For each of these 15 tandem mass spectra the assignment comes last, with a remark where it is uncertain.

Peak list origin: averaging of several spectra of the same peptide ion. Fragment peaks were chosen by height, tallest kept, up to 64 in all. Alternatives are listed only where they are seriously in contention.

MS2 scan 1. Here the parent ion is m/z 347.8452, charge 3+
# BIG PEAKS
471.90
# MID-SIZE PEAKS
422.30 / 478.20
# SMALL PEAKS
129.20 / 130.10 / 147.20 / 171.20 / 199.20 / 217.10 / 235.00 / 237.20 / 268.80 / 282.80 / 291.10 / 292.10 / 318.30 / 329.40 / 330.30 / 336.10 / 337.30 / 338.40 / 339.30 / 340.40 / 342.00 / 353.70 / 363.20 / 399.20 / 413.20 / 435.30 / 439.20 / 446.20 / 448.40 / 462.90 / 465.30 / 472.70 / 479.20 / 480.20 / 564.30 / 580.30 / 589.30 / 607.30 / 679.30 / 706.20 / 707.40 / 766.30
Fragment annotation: y1 (147.20), a2 (171.20), b5++ (282.80), b3 (336.10), b6++ (340.40), precursor-H2O+++ (342.00), y3 (363.20), y7++ (422.30), y8-H2O++ (462.90), y8++ (471.90), y4 (478.20), y4 isotope (479.20), y5 (607.30), y6 (706.20)
Best match: VVHVEDSEK
Conf.: 0.99
Modified residues: none | Backbone bonds with an ion: 7 of 8 | Stretches of unproven order: S7-E8

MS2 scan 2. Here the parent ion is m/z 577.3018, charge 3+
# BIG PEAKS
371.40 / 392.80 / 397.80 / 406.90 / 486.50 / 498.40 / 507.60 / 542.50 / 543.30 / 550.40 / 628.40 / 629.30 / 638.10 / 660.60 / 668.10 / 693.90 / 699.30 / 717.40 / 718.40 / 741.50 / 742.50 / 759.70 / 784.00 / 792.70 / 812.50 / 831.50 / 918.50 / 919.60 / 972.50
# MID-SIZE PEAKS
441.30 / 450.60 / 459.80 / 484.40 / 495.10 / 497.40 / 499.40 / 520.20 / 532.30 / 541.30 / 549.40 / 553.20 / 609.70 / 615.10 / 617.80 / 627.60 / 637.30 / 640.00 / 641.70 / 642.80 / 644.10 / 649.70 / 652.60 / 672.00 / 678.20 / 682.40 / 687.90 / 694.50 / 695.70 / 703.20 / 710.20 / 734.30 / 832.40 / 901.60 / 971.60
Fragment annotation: b7++ (371.40), b8++ (406.90), b9-H2O++ (441.30), b9++ (450.60), y7++ (459.80), b10++ (507.60), b6 (628.40), b6 isotope (629.30), y5 (717.40), y5 isotope (718.40), b7 (741.50), b7 isotope (742.50), b14++ (792.70), b8 (812.50), y6 (831.50), y6 isotope (832.40), y7 (918.50), y7 isotope (919.60)
Best match: TRGLAELASNFPYYK
Conf.: 0.99
Modified residues: none | Backbone bonds with an ion: 6 of 14 | Stretches of unproven order: T1-E6, F11-Y14

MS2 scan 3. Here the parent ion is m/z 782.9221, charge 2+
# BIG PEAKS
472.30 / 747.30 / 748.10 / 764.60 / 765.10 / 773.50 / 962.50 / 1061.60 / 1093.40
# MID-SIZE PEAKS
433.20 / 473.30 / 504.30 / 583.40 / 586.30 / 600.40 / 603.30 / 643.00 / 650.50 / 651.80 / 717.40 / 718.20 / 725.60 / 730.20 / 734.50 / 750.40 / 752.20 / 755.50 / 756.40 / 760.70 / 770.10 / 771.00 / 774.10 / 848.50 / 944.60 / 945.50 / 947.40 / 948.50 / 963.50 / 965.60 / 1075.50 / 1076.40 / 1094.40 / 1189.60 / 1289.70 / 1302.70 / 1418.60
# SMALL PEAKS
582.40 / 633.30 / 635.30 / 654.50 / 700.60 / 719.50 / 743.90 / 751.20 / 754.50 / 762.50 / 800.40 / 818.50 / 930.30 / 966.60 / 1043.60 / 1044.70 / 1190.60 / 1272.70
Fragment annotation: y4 (472.30), y4 isotope (473.30), b4 (504.30), y5-H2O (582.40), y5-NH3 (583.40), b5-NH3 (586.30), y5 (600.40), b5 (603.30), b6 (717.40), y6 (747.30), precursor-H2O++ (773.50), b7-H2O (800.40), b7 (818.50), y7 (848.50), y8-NH3 (945.50), b8-H2O (947.40), b8-NH3 (948.50), y8 (962.50), y8 isotope (963.50), b8 (965.60), b8 isotope (966.60), y9-H2O (1043.60), y9-H2O isotope (1044.70), y9 (1061.60), b9-H2O (1075.50), b9 (1093.40), b9 isotope (1094.40), y10 (1189.60), b11-NH3 (1272.70), b11 (1289.70), y11 (1302.70), b12 (1418.60)
Best match: VYIQVNTFQPVEK
Conf.: 0.99
Modified residues: none | Backbone bonds with an ion: 10 of 12 | Stretches of unproven order: V1-Y2, P10-V11

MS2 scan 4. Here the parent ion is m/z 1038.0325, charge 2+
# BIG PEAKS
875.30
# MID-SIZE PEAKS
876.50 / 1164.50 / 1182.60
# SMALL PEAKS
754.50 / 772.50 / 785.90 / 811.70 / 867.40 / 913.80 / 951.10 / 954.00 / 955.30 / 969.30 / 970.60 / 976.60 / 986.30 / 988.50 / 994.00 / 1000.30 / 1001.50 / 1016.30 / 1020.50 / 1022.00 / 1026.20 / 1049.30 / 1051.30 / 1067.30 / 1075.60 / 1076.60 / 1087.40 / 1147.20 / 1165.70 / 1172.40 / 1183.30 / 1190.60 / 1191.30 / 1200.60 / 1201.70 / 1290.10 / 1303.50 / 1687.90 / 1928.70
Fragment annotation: b7-H2O (754.50), b8-H2O (867.40), y7 (875.30), y8 (988.50), b9 (1000.30), y9 (1075.60), y9 isotope (1076.60), b10 (1087.40), y10-H2O (1172.40), b11-H2O (1182.60), y10 (1190.60), b11 (1200.60), b11 isotope (1201.70), y11 (1303.50), b15 (1687.90)
Best match: TIDITDLLDSIPM(+15.99)NEQLK
Conf.: 0.90
Modified residues: oxidation on M13 | Backbone bonds with an ion: 6 of 17 | Stretches of unproven order: T1-L7, P12-E15, Q16-K18

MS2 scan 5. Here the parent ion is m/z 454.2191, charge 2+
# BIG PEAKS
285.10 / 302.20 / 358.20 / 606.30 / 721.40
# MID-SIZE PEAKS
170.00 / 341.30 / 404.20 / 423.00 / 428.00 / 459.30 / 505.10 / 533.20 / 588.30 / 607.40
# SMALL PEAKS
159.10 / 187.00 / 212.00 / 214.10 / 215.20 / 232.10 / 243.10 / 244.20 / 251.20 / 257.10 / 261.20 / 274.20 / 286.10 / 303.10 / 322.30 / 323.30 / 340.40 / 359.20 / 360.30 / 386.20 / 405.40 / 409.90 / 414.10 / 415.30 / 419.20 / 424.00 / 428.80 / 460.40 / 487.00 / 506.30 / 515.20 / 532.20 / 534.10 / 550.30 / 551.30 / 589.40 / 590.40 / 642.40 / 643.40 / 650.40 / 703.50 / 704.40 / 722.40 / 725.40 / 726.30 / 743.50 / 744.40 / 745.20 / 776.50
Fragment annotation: y2-NH3 (244.20), y2 (261.20), a2 (274.20), b2 (302.20), y3-NH3 (341.30), y3 (358.20), y3 isotope (359.20), y4 (459.30), y4 isotope (460.40), b4-H2O (532.20), b4 (550.30), y5-H2O (588.30), y5 (606.30), y5 isotope (607.40), y6 (721.40), y6 isotope (722.40)
Best match: WDFTPNK
Conf.: 0.99
Modified residues: none | Backbone bonds with an ion: 5 of 6 | Stretches of unproven order: N6-K7

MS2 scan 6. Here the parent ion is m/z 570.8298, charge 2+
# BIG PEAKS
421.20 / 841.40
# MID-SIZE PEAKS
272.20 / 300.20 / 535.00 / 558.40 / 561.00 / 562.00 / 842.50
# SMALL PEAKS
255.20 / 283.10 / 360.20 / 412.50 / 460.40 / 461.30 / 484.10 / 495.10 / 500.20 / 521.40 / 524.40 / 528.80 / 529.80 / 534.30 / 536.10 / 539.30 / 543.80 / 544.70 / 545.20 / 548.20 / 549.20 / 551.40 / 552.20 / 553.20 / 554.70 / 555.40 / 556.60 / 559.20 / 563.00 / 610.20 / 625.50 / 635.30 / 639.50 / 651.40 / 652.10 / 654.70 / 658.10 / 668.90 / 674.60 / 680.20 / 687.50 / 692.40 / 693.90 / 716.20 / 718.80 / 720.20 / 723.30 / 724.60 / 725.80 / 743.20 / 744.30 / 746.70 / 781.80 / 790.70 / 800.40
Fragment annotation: a2 (272.20), b2 (300.20), y3 (360.20), y8++ (421.20), y4 (461.30), b5-H2O (549.20), y8 (841.40), y8 isotope (842.50)
Best match: WLPGLLTNAR
Conf.: 0.98
Modified residues: none | Backbone bonds with an ion: 3 of 9 | Stretches of unproven order: W1-L2, P3-L6, N8-R10

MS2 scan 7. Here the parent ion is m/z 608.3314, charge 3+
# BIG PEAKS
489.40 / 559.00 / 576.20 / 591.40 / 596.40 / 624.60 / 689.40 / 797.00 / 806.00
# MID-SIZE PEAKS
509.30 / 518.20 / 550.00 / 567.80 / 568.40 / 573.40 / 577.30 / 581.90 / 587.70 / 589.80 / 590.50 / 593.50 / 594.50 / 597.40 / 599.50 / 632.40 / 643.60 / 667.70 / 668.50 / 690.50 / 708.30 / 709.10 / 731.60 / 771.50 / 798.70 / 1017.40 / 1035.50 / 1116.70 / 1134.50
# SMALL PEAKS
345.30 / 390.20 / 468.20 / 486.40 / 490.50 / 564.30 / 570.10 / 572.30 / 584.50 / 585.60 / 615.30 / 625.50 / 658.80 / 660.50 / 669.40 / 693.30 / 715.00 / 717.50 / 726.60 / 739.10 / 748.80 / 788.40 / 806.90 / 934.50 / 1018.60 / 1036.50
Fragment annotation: y6++ (345.30), y3 (390.20), b5 (486.40), y4 (489.40), y4 isotope (490.50), b11-H2O++ (559.00), y5 (576.20), y5 isotope (577.30), b6 (615.30), b12++ (624.60), y12-H2O++ (660.50), y6 (689.40), y6 isotope (690.50), b14++ (717.50), y7 (788.40), y15-H2O++ (797.00), y15++ (806.00), b9 (934.50), b10 (1035.50), b10 isotope (1036.50), b11 (1134.50)
Best match: VLSSVEGVYTVLSVQDK
Conf.: 0.99
Modified residues: none | Backbone bonds with an ion: 9 of 16 | Stretches of unproven order: V1-L2, S3-V5, G7-Y9, Q15-K17

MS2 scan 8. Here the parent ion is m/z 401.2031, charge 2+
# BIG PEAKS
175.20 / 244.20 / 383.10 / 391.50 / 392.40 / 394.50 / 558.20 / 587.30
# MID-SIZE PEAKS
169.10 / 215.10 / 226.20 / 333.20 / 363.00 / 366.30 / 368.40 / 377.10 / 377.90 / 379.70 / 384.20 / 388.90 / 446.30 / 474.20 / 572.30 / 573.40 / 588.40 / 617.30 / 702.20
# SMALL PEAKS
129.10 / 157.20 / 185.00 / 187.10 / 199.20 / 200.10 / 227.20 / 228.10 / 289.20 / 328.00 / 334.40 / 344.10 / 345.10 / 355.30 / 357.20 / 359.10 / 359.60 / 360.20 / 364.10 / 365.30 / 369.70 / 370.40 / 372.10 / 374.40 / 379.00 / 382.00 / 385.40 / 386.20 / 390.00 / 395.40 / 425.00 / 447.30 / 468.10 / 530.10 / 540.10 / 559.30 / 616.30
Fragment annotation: y1-H2O (129.10), a2 (187.10), b2 (215.10), y2-H2O (226.20), y2 (244.20), y3 (359.10), precursor-H2O++ (392.40), y4 (474.20), b5 (558.20), b5 isotope (559.30), y5 (587.30), y5 isotope (588.40), y6 (702.20)
Best match: VDLDDPK
Conf.: 0.75
Close rivals: VDIDDPK [0.25]

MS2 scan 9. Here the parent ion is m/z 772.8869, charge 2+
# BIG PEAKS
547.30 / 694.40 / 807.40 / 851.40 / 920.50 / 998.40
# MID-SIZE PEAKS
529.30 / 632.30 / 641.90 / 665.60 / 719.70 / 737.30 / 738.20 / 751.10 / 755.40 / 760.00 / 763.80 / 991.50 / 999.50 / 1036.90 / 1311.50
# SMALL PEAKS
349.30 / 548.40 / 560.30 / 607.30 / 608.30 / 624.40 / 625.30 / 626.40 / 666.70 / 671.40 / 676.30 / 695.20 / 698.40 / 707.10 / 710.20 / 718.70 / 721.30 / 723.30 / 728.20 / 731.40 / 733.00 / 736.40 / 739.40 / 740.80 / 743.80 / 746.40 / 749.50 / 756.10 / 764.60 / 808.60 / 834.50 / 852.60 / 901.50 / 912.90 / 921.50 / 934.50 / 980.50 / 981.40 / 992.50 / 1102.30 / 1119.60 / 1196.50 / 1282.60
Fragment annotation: y3 (349.30), y5-H2O (529.30), y5 (547.30), y5 isotope (548.40), y10++ (560.30), b5-H2O (607.30), b5 (625.30), b5 isotope (626.40), y11++ (641.90), y6-H2O (676.30), y6 (694.40), b6-NH3 (721.30), precursor-H2O++ (763.80), y7 (807.40), y7 isotope (808.60), b7-NH3 (834.50), b7 (851.40), b7 isotope (852.60), y8 (920.50), y8 isotope (921.50), b8-H2O (980.50), b8-NH3 (981.40), y9 (991.50), y9 isotope (992.50), b8 (998.40), b8 isotope (999.50), y10 (1119.60), b10 (1196.50), y11 (1282.60), b11 (1311.50)
Best match: YVYQALLM(+15.99)PTDSK
Conf.: 0.99
Modified residues: oxidation on M8 | Backbone bonds with an ion: 9 of 12 | Stretches of unproven order: Y1-V2, P9-T10, S12-K13

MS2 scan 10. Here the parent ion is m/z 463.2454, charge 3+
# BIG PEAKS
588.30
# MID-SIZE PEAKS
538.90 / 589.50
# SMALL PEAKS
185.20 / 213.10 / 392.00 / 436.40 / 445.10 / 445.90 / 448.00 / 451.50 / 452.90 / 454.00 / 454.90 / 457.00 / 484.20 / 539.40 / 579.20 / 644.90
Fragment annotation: b2 (213.10), y8++ (452.90), y10++ (538.90), y11++ (588.30), y12++ (644.90)
Best match: VLVGDVHFESASK
Conf.: 0.90
Modified residues: none | Backbone bonds with an ion: 4 of 12 | Stretches of unproven order: G4-D5, V6-K13

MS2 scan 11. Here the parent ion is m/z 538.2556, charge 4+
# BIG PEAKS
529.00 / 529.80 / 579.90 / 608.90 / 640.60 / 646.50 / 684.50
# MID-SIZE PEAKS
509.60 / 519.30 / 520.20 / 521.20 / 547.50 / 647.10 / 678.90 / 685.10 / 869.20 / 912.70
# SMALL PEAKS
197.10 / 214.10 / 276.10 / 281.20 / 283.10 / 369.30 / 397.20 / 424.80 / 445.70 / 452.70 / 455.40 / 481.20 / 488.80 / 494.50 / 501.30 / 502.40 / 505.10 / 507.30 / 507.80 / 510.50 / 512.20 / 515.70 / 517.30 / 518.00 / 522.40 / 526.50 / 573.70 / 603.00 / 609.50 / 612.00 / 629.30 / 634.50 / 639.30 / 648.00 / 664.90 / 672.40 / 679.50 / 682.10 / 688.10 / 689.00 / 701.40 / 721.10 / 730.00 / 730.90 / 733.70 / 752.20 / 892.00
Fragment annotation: b2-NH3 (197.10), b2 (214.10), y2 (276.10), y13+++ (547.50), y14+++ (579.90), y15+++ (608.90), y16+++ (646.50), y17+++ (684.50), y14++ or b15++ (869.20), y15++ (912.70)
Best match: VNLSPHEEILGLC(+57.02)C(+57.02)DHEK
Conf.: 0.99
Modified residues: carbamidomethylation on C13 and carbamidomethylation on C14 | Backbone bonds with an ion: 6 of 17 | Stretches of unproven order: H6-H16, E17-K18

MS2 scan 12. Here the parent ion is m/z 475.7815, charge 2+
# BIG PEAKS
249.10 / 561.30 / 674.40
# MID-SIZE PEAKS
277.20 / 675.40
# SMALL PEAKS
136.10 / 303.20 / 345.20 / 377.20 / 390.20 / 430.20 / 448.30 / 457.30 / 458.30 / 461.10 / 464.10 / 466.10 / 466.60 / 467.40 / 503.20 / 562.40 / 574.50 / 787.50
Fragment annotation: a2 (249.10), b2 (277.20), y3 (377.20), b3 (390.20), y4-H2O (430.20), y4 (448.30), y5 (561.30), y5 isotope (562.40), y6 (674.40)
Best match: YLILATEK
Conf.: 0.99
Modified residues: none | Backbone bonds with an ion: 4 of 7 | Stretches of unproven order: Y1-L2, T6-K8

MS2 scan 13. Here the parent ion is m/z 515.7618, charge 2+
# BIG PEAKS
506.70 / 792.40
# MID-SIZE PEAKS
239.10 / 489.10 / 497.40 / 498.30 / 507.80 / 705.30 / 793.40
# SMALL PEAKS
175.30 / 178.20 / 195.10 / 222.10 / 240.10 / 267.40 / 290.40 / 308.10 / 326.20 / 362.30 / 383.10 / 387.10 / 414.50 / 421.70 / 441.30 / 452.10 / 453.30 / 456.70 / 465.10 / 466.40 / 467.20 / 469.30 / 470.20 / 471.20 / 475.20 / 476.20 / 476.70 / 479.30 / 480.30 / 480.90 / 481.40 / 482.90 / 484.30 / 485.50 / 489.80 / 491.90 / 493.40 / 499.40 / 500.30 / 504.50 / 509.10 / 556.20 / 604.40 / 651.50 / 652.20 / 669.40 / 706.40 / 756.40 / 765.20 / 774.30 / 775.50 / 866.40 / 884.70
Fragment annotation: b2 (239.10), b3-H2O (308.10), b3 (326.20), y3 (362.30), y4 (475.20), precursor-H2O++ (506.70), b5 (556.20), y6 (705.30), y6 isotope (706.40), y7-H2O (774.30), y7 (792.40), y7 isotope (793.40)
Best match: THSTELSQK
Conf.: 0.99
Modified residues: none | Backbone bonds with an ion: 4 of 8 | Stretches of unproven order: T1-H2, T4-E5, S7-K9

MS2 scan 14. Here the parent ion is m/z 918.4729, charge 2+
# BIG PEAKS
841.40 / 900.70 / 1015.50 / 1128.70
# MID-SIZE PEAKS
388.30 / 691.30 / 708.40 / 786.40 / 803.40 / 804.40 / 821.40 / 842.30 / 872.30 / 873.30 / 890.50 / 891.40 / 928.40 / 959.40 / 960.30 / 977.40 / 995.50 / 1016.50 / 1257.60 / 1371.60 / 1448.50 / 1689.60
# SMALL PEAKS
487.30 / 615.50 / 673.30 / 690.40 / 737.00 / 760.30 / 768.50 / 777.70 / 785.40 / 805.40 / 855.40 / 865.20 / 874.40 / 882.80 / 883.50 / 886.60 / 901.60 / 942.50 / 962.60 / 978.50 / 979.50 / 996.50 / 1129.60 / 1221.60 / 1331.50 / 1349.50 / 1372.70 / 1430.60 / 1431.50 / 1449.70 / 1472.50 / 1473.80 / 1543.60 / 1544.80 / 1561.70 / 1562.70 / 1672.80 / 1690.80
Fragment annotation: y3 (388.30), y4 (487.30), y5 (615.50), b6-H2O (690.40), b6-NH3 (691.30), b6 (708.40), y13++ (737.00), y14++ (786.40), b7-H2O (803.40), b7 (821.40), y7 (841.40), y7 isotope (842.30), b8-H2O (890.50), b8-NH3 (891.40), y8 (928.40), b9-H2O (977.40), b9-H2O isotope (978.50), b9 (995.50), b9 isotope (996.50), y9 (1015.50), y9 isotope (1016.50), y10 (1128.70), y10 isotope (1129.60), b11 (1221.60), y11 (1257.60), b12-H2O (1331.50), b12 (1349.50), y12 (1371.60), y12 isotope (1372.70), b13-H2O (1430.60), b13-NH3 (1431.50), b13 (1448.50), b13 isotope (1449.70), y13 (1472.50), b14-H2O (1543.60), b14-NH3 (1544.80), b14 (1561.70), b14 isotope (1562.70), b15-NH3 (1672.80), b15 (1689.60)
Best match: TYVTNELSSPEQVLQK
Conf.: 0.99
Modified residues: none | Backbone bonds with an ion: 13 of 15 | Stretches of unproven order: T1-Y2, P10-E11

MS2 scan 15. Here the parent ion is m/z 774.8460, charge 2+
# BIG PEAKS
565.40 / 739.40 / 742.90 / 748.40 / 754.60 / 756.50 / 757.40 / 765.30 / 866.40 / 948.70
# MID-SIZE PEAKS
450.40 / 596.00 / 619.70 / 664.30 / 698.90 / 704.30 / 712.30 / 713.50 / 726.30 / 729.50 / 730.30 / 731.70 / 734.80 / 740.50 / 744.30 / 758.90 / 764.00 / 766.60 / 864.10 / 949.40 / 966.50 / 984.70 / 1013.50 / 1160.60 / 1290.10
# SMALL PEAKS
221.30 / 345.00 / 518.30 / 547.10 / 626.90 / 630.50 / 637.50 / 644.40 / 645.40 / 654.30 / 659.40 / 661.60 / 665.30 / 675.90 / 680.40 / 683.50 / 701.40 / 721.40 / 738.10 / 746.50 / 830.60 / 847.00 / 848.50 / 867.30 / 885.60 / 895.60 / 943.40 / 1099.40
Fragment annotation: y4 (450.40), b5-H2O (518.30), y5 (565.40), y11++ (645.40), y6 (664.30), b6 (683.50), y7-NH3 (748.40), y7 (765.30), y8-H2O (848.50), y8 (866.40), b8 (885.60), b9-H2O (966.50), y9 (1013.50), b10 (1099.40), y10 (1160.60)
Best match: TSAEM(+15.99)FTTVDSTSR
Conf.: 0.99
Modified residues: oxidation on M5 | Backbone bonds with an ion: 8 of 13 | Stretches of unproven order: T1-A3, S11-R14

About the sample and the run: The material is from Schizosaccharomyces pombe. How were the ions fragmented? By CID. MS2 resolution: low (0.5 m/z tolerance).